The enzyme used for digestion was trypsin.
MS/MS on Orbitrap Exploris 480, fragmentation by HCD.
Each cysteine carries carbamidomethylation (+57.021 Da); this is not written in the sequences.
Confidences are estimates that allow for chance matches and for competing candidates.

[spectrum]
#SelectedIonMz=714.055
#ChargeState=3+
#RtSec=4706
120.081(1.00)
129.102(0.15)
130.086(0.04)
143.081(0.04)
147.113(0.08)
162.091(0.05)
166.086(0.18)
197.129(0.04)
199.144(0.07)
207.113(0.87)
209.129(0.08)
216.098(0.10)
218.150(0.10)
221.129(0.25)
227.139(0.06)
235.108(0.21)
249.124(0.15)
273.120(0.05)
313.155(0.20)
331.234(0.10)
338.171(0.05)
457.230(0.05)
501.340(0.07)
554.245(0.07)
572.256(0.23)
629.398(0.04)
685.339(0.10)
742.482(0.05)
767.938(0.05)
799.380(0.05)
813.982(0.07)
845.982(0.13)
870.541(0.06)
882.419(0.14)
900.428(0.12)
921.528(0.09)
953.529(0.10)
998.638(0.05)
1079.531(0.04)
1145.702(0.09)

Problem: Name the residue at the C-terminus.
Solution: The residue is lysine (K).

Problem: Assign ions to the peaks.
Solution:
ion	m/z
F immonium	120.081
y1-H2O	129.102
y1-NH3	130.086
y1	147.113
a2	207.113
int. SQ	216.098
y2	218.150
b2	235.108
int. SQG	273.120
y3	331.234
y5	501.340
y6	629.398
y7	742.482
y13^2+	767.938
y15-CH4SO^2+	813.982
y15^2+	845.982
y8	870.541
y17-CH4SO^2+	921.528
y17^2+	953.529
y9	998.638
y10	1145.702

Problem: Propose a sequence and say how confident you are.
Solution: SFSQGVEM[Oxidation]IFKQLQGILAK (0.99)

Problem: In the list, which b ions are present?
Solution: b2.

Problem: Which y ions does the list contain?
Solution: y1, y2, y3, y5, y6, y7, y8, y9, y10, y13, y15 and y17.

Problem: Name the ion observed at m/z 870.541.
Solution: The peak at m/z 870.541 is assigned to y8, which represents the last 8 residues (QLQGILAK), charge 1+.